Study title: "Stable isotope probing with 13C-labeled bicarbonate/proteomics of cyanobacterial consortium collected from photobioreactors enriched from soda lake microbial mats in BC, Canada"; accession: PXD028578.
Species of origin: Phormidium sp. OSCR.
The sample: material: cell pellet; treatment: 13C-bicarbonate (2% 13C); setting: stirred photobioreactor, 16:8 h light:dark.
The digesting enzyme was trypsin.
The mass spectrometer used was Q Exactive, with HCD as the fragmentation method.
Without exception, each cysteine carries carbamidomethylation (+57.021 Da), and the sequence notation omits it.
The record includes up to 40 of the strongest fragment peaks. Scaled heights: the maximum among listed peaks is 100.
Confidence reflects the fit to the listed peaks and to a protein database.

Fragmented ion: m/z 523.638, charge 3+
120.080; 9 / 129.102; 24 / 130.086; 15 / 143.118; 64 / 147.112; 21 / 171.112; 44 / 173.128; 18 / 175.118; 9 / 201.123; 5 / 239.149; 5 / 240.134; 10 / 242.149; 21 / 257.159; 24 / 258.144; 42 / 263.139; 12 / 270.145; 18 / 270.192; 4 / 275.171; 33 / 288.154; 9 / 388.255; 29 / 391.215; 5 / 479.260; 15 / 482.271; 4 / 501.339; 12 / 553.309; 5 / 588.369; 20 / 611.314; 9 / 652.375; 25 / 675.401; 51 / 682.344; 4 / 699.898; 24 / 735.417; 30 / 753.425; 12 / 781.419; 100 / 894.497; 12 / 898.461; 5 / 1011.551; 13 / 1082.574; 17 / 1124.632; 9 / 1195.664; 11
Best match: VAIRPDEISSIIQK
Probability: 99%
Bonds covered: 10 of 13 | Order not fixed by the main ion series: I3-D6
Fragment annotation: 781.419 b7+, 143.118 a2+, 675.401 y6+, 171.112 b2+, 258.144 y2-NH3+, 275.171 y2+, 735.417 y13++, 388.255 y3+, 652.375 b6+, 699.898 y12++, 257.159 y2-H2O+, 129.102 y1-H2O+, 147.112 y1+, 242.149 IQ internal, 588.369 y5+, 173.128 IS-CO internal, 270.145 ISS-H2O internal, 130.086 y1-NH3+, 894.497 b8+, 501.339 y4+, 753.425 a7+, 288.154 ISS internal, 201.123 IS internal, 391.215 b7++, 482.271 IRPD internal, 270.192 IR internal